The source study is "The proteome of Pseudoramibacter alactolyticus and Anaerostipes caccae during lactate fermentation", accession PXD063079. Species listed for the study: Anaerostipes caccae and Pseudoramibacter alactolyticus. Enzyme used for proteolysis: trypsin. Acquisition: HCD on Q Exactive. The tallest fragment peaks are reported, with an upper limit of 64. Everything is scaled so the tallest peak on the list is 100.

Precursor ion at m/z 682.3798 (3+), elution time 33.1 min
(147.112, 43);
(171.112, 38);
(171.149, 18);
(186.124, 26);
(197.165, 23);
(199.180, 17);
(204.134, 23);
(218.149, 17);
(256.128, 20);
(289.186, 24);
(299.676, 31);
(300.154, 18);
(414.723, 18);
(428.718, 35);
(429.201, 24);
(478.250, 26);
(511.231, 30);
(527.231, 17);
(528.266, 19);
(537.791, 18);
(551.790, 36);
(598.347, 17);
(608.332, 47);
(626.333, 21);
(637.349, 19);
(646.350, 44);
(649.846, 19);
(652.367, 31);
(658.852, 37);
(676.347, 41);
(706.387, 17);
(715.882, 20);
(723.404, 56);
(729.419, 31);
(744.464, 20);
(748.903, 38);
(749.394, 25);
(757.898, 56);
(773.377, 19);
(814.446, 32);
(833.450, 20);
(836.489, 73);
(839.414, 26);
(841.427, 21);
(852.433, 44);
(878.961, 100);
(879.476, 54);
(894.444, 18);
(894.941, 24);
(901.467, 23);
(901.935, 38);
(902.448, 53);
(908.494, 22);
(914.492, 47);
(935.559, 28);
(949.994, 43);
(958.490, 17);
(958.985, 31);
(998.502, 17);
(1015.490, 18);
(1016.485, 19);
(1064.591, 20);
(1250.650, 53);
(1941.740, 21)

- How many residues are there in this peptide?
  18 residues long.

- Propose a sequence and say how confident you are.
  IRRGDEEVFITPTLEAAK 0.90

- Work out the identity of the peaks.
  y1 = 147.11; y2 = 218.15; y3 = 289.19; y7 = 729.42; b5 = 598.35; b5++ = 299.68; b7++ = 428.72; b8++ = 478.25; b9++ = 551.79; b10++ = 608.33; b11++ = 658.85; b13++ = 757.90; b14++ = 814.45; b15++ = 878.96; b16++ = 914.49; b17++ = 949.99; y13-NH3++ = 715.88; y14-NH3++ = 773.38; b7-NH3 = 839.41; b11-H2O++ = 649.85; b13-H2O++ = 748.90; b13-NH3++ = 749.39; TPT internal = 300.15

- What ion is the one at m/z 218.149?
  m/z 218.149, ion y2, the last 2 residues (AK), charge 1+.

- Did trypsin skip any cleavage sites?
  The peptide has 2, after R2 and R3.